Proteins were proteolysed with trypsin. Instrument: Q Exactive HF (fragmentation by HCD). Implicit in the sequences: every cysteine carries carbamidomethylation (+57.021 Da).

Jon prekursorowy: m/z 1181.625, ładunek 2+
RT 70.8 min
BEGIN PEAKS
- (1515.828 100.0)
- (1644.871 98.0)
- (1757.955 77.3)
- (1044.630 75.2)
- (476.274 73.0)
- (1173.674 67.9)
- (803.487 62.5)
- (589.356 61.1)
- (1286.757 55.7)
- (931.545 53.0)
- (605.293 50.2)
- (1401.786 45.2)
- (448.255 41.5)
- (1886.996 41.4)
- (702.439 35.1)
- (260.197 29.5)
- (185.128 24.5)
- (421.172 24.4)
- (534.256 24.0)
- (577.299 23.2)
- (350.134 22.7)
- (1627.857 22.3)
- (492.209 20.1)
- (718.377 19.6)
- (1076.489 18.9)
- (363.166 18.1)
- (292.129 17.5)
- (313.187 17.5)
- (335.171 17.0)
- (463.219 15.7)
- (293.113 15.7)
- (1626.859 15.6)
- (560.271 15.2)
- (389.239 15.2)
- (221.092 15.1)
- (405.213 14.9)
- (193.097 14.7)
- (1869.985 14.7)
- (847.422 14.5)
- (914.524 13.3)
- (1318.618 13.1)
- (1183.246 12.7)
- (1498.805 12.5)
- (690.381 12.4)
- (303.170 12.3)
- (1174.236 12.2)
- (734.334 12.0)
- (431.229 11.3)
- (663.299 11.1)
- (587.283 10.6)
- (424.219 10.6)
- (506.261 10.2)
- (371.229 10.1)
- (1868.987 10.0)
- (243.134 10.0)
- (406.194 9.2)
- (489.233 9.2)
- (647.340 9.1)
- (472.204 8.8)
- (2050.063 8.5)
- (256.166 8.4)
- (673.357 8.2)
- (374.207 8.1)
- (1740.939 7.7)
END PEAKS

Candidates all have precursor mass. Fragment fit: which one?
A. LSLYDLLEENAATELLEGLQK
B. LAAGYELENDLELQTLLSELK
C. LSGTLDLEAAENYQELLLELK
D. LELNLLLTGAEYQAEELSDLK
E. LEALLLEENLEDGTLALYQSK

Result: B, LAAGYELENDLELQTLLSELK. Count of matched b and y ions: 0 for A, 23 for B, 2 for C, 2 for D and 1 for E.

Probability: 0.99
Annotated peaks: 260.20: y2; 389.24: y3; 476.27: y4; 589.36: y5; 702.44: y6; 803.49: y7; 931.55: y8; 1044.63: y9; 1173.67: y10; 1286.76: y11; 1401.79: y12; 1515.83: y13; 1644.87: y14; 1757.96: y15; 2050.06: y17; 185.13: b2; 256.17: b3; 313.19: b4; 605.29: b6; 718.38: b7; 847.42: b8; 1076.49: b10; 1318.62: b12; 371.23: y3-H2O; 914.52: y8-NH3; 1498.81: y13-NH3; 1626.86: y14-H2O; 1627.86: y14-NH3; 1740.94: y15-NH3; 587.28: b6-H2O; 577.30: a6; 690.38: a7; 193.10: int(GY-CO); 221.09: int(GY); 243.13: int(EL); 292.13: int(AGY); 293.11: int(YE); 350.13: int(GYE); 363.17: int(AAGY); 421.17: int(AGYE); 463.22: int(GYEL); 472.20: int(LEND)